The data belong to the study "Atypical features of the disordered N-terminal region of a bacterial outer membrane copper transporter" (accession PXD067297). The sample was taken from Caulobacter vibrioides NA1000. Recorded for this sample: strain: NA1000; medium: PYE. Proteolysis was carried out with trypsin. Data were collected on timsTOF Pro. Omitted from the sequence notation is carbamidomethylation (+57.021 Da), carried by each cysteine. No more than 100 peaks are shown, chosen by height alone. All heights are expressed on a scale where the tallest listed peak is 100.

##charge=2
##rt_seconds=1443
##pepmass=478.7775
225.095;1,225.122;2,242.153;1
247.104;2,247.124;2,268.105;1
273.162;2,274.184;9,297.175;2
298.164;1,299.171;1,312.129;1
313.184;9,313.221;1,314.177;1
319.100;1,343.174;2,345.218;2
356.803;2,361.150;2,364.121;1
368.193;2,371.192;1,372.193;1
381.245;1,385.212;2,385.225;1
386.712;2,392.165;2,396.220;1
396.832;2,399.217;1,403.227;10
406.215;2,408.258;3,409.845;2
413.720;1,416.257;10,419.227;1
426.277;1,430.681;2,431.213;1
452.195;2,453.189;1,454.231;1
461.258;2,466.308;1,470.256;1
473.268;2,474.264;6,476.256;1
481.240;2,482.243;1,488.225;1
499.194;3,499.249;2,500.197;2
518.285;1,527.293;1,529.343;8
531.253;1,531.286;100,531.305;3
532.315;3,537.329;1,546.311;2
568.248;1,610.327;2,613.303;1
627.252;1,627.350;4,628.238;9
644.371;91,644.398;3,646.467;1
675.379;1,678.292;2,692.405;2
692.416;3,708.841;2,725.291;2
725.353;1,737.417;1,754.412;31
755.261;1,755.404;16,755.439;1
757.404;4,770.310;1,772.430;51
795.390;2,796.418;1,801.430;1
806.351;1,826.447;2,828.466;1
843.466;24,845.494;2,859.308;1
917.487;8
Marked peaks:
274.18 y(2) +VR
403.23 y(3) +E
474.26 y(4) +A
531.29 y(5) +G
644.37 y(6) +L
772.43 y(7) +Q
386.71 y(7)++
843.47 y(8) +A
313.18 b(3) +LAQ
426.28 b(4) +L
385.23 y(3)-H2O
627.35 y(6)-NH3
314.18 y(6)-NH3++
754.41 y(7)-H2O
755.40 y(7)-NH3
826.45 y(8)-NH3
413.72 y(8)-NH3++
408.26 b(4)-H2O
470.26 parent-NH3++
299.17 int. QLG
371.19 int. LGAE
Best candidate: LAQLGAEVR
Estimated probability: 0.99
Alternatives: none close
Elemental formula: C41H73N13O13
Monoisotopic mass: 955.5451 Da
Precursor error: -4.8 ppm
Share of listed intensity explained: 70%
Bond coverage: 7 of 8
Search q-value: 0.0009
Protein: M16 family peptidase (CCNA_02661, A0A0H3CB39)
Location: 569-577
Neutral mass: 955.540 Da
Termini: one end was not made by the enzyme